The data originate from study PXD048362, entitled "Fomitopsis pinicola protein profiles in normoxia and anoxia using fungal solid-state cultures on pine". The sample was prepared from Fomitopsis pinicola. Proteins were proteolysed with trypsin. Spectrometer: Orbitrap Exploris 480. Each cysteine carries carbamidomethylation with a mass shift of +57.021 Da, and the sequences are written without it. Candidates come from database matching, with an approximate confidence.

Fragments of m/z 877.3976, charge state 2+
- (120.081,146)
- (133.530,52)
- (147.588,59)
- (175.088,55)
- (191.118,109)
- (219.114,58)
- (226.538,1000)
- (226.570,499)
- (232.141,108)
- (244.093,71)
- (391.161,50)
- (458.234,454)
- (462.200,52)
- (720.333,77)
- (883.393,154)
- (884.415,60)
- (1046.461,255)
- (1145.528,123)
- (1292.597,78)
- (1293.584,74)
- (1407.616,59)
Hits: {"FAQDFVYYFDPEGR": "almost certain"}
Theoretical neutral mass: 1752.7784 Da
Matched intensity: 50%
Observed mass: 1752.781 Da
Identified fragments:
- (120.081,146) imm(F)
- (133.530,52) ?
- (147.588,59) ?
- (175.088,55) ?
- (191.118,109) a2
- (219.114,58) b2
- (226.538,1000) ?
- (226.570,499) ?
- (232.141,108) y2
- (244.093,71) internal-QD
- (391.161,50) internal-QDF
- (458.234,454) y4
- (462.200,52) b4
- (720.333,77) y6
- (883.393,154) y7
- (884.415,60) ?
- (1046.461,255) y8
- (1145.528,123) y9
- (1292.597,78) y10
- (1293.584,74) ?
- (1407.616,59) y11